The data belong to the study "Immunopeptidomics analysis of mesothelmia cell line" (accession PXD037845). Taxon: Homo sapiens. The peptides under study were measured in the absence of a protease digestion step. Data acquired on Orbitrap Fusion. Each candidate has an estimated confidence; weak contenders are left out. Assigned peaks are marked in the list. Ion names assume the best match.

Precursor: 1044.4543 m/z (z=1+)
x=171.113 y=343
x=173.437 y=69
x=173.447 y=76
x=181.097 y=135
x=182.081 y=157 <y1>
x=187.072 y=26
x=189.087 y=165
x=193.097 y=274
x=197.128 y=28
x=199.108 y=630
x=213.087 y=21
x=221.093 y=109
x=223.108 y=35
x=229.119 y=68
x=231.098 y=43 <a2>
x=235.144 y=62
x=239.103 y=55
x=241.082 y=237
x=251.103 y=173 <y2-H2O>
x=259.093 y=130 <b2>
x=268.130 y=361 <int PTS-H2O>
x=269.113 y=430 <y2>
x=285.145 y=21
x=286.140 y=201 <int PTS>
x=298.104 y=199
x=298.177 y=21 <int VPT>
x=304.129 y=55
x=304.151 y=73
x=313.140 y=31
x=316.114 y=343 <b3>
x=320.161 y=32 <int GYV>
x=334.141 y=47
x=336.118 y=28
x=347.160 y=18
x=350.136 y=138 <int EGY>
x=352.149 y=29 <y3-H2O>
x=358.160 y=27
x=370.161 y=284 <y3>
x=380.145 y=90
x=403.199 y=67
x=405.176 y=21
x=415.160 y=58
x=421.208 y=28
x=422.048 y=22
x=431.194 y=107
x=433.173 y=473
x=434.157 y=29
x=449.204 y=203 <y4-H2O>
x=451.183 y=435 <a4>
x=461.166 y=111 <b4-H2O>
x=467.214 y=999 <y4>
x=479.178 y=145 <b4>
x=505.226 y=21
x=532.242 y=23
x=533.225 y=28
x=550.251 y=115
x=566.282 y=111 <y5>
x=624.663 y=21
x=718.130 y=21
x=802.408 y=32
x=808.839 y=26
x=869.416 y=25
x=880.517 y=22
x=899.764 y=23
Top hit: EEGYVPTSY - very high, 99%
Mods: none
Precursor mass error: +2.2 ppm
Matched intensity: 52%
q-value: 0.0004